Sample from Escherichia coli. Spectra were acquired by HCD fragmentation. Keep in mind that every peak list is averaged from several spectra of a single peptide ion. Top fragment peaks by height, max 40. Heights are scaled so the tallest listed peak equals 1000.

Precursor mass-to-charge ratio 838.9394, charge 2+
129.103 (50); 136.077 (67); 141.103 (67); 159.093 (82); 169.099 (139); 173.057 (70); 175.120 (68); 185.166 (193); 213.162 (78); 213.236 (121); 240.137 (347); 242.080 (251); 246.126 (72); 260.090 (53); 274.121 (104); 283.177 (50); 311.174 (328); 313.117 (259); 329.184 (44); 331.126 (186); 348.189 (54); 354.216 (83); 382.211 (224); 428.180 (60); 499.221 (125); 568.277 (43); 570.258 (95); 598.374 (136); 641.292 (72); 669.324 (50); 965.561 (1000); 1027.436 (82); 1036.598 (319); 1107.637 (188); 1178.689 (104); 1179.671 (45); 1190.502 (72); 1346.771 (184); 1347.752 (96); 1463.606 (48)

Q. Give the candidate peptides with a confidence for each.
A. [+43.0058]-ESAPAAAAPAAQPALAAR (confident, 99%)

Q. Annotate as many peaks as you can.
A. 965.56 (y10), 240.14 (int. APA), 311.17 (int. APAA), 1036.60 (y11), 313.12 (b3-H2O), 242.08 (b2-H2O), 382.21 (int. PAAAA), 1107.64 (y12), 331.13 (b3), 1346.77 (y15), 169.10 (int. AP), 598.37 (y6), 499.22 (b5), 1178.69 (y13), 1347.75 (y15 isotope), 570.26 (b6), 641.29 (b7), 173.06 (b1), 175.12 (y1), 141.10 (int. AP-CO), 428.18 (b4), 260.09 (b2)

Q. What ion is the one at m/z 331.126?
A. The peak at m/z 331.126 is assigned to b3, which represents the first 3 residues (ESA), charge 1+.

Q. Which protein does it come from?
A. Dihydrolipoyllysine-residue succinyltransferase component of 2-oxoglutarate dehydrogenase complex (sucB, P0AFG6), residues 157 to 174.